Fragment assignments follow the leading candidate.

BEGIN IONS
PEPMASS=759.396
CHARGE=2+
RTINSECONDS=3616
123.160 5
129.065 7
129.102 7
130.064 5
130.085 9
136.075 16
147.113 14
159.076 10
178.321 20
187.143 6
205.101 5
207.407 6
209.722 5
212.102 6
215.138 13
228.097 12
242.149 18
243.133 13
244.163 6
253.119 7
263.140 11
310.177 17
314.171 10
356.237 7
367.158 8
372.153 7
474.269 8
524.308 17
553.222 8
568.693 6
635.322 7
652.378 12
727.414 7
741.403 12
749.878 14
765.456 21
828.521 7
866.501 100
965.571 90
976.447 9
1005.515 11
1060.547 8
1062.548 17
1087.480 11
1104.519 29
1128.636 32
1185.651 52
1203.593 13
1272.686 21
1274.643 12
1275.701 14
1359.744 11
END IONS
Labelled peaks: 147.11 y1 +K, 310.18 y2 +Y, 524.31 y4 +TL, 652.38 y5 +Q, 765.46 y6 +L, 866.50 y7 +T, 965.57 y8 +V, 1128.64 y9 +Y, 1185.65 y10 +G, 1272.69 y11 +S, 159.08 b2 +AS, 553.22 b6, 129.10 y1-H2O, 130.09 y1-NH3, 228.10 b3-H2O, 372.15 b5-H2O, 187.14 int(TL-CO), 215.14 int(TL), 242.15 int(LQ), 263.14 int(YV), 136.08 immonium Y
Proposed peptides:
- ASSSGYVTLQTLYK (confidence 99%)
Chemical formula: C68H108N16O23
Bond coverage: 11 of 13
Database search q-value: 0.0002
Neutral mass: 1516.777 Da
Order not shown by the fragments: A1-S2, T11-L12

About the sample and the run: The study covers Yarrowia lipolytica and Rhodotorula toruloides. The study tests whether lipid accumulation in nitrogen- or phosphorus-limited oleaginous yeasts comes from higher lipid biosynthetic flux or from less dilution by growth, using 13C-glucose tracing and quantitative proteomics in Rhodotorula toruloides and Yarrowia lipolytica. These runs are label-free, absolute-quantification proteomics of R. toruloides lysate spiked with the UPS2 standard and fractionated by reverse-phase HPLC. The sample: strain: IFO0880; material: cells; method: label-free data-dependent acquisition, Orbitrap Fusion Lumos. Protease for the digest: trypsin. The spectra were recorded with HCD fragmentation.